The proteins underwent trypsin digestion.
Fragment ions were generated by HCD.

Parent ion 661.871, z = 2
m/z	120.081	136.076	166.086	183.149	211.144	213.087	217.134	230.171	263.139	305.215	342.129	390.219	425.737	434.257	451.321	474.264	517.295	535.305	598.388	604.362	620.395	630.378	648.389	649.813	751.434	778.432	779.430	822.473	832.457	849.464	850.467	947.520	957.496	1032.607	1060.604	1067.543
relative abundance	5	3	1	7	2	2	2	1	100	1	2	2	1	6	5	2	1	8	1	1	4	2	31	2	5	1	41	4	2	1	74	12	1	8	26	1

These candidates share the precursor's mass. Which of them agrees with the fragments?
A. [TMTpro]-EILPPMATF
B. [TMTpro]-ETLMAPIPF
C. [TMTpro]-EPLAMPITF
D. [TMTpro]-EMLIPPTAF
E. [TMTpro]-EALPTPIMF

B, i.e. [TMTpro]-ETLMAPIPF. The b and y ions that match come to 2 for A, 9 for B, 2 for C, 2 for D and 2 for E.

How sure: almost certain, 99%
Fragment matches: 120.081 [imm(F)], 166.086 [y1], 183.149 [internal PI-28], 211.144 [internal PI], 263.139 [y2], 305.215 [tag ion], 434.257 [b1], 517.295 [b2-18], 535.305 [b2], 620.395 [a3], 630.378 [b3-18], 648.389 [b3], 751.434 [a4], 779.430 [b4], 822.473 [a5], 832.457 [b5-18], 850.467 [b5], 947.520 [b6], 1032.607 [a7], 1060.604 [b7]